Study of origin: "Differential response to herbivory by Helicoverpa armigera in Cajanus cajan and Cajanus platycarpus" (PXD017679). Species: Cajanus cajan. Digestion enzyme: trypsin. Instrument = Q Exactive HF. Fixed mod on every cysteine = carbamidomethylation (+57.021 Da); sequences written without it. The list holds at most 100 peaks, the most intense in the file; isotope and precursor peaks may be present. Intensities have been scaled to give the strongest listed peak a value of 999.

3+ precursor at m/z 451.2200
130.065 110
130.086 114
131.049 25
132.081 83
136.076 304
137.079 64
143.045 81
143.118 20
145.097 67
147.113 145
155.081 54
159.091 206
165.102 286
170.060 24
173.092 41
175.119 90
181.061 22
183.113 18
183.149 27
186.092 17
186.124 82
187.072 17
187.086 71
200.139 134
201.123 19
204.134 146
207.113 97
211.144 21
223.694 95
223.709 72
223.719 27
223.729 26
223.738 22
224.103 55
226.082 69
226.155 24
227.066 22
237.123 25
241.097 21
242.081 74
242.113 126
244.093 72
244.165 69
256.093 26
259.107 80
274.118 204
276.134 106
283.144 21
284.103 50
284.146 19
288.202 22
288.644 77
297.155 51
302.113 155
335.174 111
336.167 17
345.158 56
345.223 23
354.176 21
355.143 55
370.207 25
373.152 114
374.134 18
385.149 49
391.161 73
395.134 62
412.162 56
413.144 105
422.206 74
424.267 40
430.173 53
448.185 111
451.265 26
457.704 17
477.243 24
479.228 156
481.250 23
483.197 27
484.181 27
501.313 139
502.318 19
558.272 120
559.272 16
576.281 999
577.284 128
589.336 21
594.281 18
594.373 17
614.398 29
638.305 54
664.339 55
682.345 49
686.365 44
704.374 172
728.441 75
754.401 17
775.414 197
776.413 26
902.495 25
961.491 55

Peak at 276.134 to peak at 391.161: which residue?
The peaks are 115.027 apart, matching aspartate (D) with residue mass 115.027.

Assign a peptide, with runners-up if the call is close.
FQDWAKPGSMGK - very strong, 99%

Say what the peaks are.
130.09	y1-NH3+
147.11	y1+
155.08	int PG
159.09	immonium W
186.12	y2-H2O+
200.14	int AK
204.13	y2+
224.10	int PGS-H2O
226.16	int KP
242.11	int PGS
244.09	int QD
259.11	b2-NH3+
274.12	int DW-CO
276.13	b2+
288.64	y6++
302.11	int DW
335.17	y3+
370.21	int KPGS
373.15	b3-H2O+
374.13	b3-NH3+
391.16	b3+
422.21	y4+
430.17	int QDW
479.23	y5+
481.25	y9++
558.27	y6-H2O+
559.27	y6-H2O+ iso1
576.28	y6+
577.28	y6+ iso1
594.28	y11-NH3++
686.37	y7-H2O+
704.37	y7+
775.41	y8+
776.41	y8+ iso1
961.49	y9+

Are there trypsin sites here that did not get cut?
No missed cleavages.

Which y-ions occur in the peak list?
y1, y2, y3, y4, y5, y6, y7, y8 and y9.

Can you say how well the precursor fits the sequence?
Calculated m/z: 451.2203; error: -0.7 ppm.